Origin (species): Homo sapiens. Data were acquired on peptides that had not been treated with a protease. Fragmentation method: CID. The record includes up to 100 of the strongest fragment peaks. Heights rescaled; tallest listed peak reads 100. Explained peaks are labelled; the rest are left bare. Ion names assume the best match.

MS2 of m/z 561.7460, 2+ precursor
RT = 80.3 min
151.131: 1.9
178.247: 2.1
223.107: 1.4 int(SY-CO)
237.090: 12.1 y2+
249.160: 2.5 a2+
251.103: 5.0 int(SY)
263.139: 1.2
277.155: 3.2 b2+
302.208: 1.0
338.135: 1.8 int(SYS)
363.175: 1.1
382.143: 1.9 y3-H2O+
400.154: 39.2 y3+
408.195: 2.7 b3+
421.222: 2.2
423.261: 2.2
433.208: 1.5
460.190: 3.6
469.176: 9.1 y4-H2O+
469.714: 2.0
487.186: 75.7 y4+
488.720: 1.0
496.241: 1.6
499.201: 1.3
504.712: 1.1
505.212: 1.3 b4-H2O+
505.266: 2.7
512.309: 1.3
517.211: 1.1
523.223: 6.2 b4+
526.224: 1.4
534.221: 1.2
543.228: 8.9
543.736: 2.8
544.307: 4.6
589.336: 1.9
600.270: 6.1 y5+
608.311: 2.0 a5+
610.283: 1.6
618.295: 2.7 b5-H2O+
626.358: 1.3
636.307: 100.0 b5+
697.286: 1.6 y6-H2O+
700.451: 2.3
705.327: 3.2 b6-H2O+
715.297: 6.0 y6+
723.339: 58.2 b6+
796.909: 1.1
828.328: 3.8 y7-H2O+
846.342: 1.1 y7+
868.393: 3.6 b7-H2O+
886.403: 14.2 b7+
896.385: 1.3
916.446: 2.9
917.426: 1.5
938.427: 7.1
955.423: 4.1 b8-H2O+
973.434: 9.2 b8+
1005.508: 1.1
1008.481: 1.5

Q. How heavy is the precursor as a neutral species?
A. 1121.477 Da, i.e. (m/z − 1.00728) × 2.

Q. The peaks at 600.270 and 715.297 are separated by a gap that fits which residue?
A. Measured gap 115.027 versus residue mass 115.027: a match to aspartate (D).

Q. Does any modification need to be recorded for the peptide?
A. None to report.

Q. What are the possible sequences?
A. YLMDLSYSM (prob. 0.99)

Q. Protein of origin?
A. Integrin beta-7 (ITGB7, P26010), residues 156 to 164; it is shared, with other genes numbering 3.

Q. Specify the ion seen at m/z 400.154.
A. At m/z 400.154 the ion is y3+, which denotes the last 3 residues (YSM), charge 1+.

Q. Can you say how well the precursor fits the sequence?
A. Since the calculated m/z is 561.7459, the error works out to +0.1 ppm.